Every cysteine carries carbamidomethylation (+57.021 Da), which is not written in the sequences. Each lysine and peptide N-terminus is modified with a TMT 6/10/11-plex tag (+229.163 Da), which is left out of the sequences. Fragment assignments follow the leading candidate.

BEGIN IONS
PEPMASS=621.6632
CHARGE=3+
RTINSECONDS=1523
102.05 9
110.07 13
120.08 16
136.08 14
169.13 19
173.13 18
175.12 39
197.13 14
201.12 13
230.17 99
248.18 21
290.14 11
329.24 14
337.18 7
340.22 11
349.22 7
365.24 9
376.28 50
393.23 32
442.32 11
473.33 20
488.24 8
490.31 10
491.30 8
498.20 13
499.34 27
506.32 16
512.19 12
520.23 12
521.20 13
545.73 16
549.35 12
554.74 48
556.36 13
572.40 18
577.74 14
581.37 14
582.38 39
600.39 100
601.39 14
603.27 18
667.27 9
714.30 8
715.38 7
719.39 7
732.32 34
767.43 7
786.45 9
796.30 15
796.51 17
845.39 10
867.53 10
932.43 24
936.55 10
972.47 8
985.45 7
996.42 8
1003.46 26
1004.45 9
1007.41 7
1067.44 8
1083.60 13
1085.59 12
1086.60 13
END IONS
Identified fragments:
mz,ion
102.05,imm E
175.12,y1
230.17,tag ion
290.14,y2
329.24,b1
442.32,b2
499.34,b3
520.23,y4
582.38,b4-18
600.39,b4
667.27,y5
796.30,y6
796.51,b6
867.53,b7
932.43,y8-64
936.55,b8-18
996.42,y8
1003.46,y9-64
1067.44,y9
Call: VLGTPVASIEM[+15.9949]TEDR
Estimated confidence: 99%
Formula: C76[13C]4H136N19[15N]O28S | Error: +1.0 ppm | Species: Gallus gallus | Measured neutral mass: 1861.968 Da

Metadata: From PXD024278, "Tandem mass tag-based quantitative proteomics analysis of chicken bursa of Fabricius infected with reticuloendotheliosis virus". Source organism: Gallus gallus. Digested with trypsin. Data were collected with HCD fragmentation on Q Exactive Plus.